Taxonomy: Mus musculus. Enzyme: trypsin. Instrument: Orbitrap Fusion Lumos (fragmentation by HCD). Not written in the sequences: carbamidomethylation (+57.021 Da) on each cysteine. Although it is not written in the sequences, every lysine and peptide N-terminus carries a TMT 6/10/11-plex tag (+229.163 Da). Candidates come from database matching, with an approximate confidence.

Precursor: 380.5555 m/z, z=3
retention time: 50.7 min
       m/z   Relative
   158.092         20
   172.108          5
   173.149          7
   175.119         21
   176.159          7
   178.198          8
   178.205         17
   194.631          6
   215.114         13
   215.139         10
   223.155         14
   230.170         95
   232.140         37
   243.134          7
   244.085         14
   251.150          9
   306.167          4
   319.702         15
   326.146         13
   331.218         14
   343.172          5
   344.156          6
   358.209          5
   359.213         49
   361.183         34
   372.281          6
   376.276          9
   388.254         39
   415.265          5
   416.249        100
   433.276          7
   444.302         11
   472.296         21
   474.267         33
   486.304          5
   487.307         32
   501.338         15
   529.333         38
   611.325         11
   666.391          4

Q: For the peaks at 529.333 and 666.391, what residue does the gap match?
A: Gap 137.058: histidine (H), residue mass 137.059.

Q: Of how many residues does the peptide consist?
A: Peptide length = 7 residues.

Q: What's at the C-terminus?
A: Arginine, i.e. R.

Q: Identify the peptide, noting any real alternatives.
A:
1. WIHIEGR (prob. 99%)

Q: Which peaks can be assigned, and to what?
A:
y1 175.119
y2 232.140
y3 361.183
y4 474.267
y5 611.325
y5^2 306.167
b1 416.249
b2 529.333
b3 666.391
y1-17 158.092
y2-17 215.114
y3-18 343.172
y3-17 344.156
a1 388.254
a2 501.338
IE-28 internal 215.139
IH-28 internal 223.155
IE internal 243.134
IH internal 251.150
tag ion 230.170

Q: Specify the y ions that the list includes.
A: y1, y2, y3, y4 and y5.

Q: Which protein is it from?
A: Ketohexokinase (Khk, P97328), residues 135 to 141.

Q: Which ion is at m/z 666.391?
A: Peak at m/z 666.391, assigned b3: the first 3 residues (WIH), charge 1+.